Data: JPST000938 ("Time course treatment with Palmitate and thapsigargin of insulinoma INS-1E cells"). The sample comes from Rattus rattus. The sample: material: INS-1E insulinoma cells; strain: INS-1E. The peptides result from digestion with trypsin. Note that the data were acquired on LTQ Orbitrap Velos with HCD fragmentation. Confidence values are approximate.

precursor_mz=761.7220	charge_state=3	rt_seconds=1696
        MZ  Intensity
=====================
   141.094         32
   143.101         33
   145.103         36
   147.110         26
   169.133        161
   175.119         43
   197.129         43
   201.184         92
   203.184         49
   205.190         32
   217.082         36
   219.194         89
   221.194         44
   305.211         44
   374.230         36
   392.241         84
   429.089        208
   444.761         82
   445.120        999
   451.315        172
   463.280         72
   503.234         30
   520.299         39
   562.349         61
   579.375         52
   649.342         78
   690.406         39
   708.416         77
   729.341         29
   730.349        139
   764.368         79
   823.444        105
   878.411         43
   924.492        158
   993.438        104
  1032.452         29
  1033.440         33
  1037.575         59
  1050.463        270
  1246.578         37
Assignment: (+304.21)-SAGEDNDGPVLTDEQK(+304.21)
Match confidence: secure, 99%
Alternatives: none found
Elemental formula: C81[13C]14H155N25[15N]2O37
Monoisotopic mass: 2282.1488 Da
Share of listed intensity explained: 48%
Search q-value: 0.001
Residues the ladder does not order: P9-V10
What each peak is:
* 451.32 = y1
* 579.38 = y2
* 708.42 = y3
* 823.44 = y4
* 924.49 = y5
* 1037.58 = y6
* 392.24 = b1
* 463.28 = b2
* 520.30 = b3
* 649.34 = b4
* 764.37 = b5
* 878.41 = b6
* 993.44 = b7
* 1050.46 = b8
* 1246.58 = b10
* 562.35 = y2-NH3
* 690.41 = y3-H2O
* 1032.45 = b8-H2O
* 1033.44 = b8-NH3
* 169.13 = internal-PV-CO
* 197.13 = internal-PV
* 217.08 = internal-TD
* 305.21 = whole tag